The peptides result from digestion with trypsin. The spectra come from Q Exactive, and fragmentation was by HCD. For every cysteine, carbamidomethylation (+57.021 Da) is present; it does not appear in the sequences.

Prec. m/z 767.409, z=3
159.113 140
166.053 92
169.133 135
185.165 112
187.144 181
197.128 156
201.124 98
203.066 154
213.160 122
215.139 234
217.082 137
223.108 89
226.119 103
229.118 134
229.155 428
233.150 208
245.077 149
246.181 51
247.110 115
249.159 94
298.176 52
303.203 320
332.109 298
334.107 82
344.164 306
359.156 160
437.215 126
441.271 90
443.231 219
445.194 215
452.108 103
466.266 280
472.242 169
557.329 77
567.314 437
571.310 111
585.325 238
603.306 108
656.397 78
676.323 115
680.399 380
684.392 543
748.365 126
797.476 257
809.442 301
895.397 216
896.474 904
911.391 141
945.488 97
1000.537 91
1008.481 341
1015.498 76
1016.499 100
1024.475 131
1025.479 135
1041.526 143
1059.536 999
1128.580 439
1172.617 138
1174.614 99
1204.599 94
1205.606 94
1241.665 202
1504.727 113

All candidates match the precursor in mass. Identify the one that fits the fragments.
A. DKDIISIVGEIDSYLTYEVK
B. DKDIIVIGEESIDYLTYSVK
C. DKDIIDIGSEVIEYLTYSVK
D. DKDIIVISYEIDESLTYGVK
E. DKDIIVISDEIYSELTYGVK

Selected: E, DKDIIVISDEIYSELTYGVK. Tally of matched b and y ions: 4 for A, 6 for B, 4 for C, 11 for D and 16 for E.

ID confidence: strong, 90%
Explained peaks: 185.165 internal IV-CO, 187.144 internal LT-CO, 197.128 internal LT-H2O, 201.124 internal IS, 203.066 internal SD, 213.160 internal IV, 215.139 internal LT, 217.082 internal SE, 226.119 b2-H2O, 229.118 internal DI, 229.155 y2-NH3, 245.077 internal DE, 246.181 y2, 303.203 y3, 332.109 internal SDE, 359.156 b3, 441.271 internal DIIV, 445.194 internal ISDE, 466.266 y4, 472.242 b4, 557.329 a5, 567.314 y5, 585.325 b5, 656.397 a6, 680.399 y6, 684.392 b6, 797.476 b7, 809.442 y7, 896.474 y8, 1041.526 y9-H2O, 1059.536 y9, 1128.580 b10, 1172.617 y10, 1241.665 b11